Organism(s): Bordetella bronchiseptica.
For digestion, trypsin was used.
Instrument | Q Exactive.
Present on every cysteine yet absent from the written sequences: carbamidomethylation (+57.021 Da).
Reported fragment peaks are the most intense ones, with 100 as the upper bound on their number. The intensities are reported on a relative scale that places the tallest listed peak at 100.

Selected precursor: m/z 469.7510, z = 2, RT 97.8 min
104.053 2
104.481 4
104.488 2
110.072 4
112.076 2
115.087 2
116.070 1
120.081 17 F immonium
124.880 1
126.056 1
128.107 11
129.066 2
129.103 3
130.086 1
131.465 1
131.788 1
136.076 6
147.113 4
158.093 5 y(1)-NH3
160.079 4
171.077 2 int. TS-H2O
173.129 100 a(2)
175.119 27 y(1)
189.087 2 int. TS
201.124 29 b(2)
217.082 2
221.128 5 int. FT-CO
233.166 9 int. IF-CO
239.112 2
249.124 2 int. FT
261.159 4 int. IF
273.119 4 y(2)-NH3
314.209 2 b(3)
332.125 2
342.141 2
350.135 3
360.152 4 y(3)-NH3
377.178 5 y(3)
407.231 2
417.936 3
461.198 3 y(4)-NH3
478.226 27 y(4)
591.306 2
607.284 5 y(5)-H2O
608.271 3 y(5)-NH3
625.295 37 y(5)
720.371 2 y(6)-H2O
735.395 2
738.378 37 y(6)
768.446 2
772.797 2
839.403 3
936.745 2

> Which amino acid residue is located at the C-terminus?
Arginine (R).

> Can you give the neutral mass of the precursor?
937.487 Da, obtained as 2 × (m/z − 1.00728).

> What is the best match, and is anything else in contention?
SIIFTSDR
Match confidence: 0.99

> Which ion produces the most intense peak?
The peak at m/z 173.129 belongs to a(2), i.e. the first 2 residues (SI), charge 1+, minus CO.

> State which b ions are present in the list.
b2 and b3.